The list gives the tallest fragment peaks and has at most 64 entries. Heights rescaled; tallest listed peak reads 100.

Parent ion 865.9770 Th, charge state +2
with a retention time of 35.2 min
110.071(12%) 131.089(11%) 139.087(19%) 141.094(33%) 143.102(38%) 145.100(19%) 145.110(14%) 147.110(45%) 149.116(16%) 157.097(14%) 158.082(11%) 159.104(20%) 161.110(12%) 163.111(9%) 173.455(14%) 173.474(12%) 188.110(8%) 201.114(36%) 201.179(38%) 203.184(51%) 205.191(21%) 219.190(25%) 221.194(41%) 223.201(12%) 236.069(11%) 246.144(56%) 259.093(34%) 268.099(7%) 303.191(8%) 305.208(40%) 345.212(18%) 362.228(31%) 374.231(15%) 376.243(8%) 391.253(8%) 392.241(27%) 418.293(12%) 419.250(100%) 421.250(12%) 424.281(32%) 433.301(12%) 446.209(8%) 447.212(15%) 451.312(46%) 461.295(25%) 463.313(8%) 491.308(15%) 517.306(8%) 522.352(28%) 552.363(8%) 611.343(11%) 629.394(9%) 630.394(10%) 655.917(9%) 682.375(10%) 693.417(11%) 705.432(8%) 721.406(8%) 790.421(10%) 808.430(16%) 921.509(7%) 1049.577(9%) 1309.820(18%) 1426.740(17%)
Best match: (+304.21)-SVTESIQAC(+57.02)K(+304.21)
Match probability: 45%
Lower-ranked matches: (+304.21)-SVTESLQAC(+57.02)K(+304.21), probability 45%
I/L variants: identical fragment masses.
Fragment matches (first sequence): intact tag 305.208 | b1 392.241 | y1-18 433.301 | y1 451.312 | a2 463.313 | b2 491.308 | y2 611.343 | y3 682.375 | b4 721.406 | b5-18 790.421 | b5 808.430 | b6 921.509 | b7 1049.577

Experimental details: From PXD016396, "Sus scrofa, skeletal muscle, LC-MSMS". This one is from Sus scrofa domesticus. Digestion enzyme: trypsin. Fragment spectra were generated by HCD and measured on Orbitrap Fusion.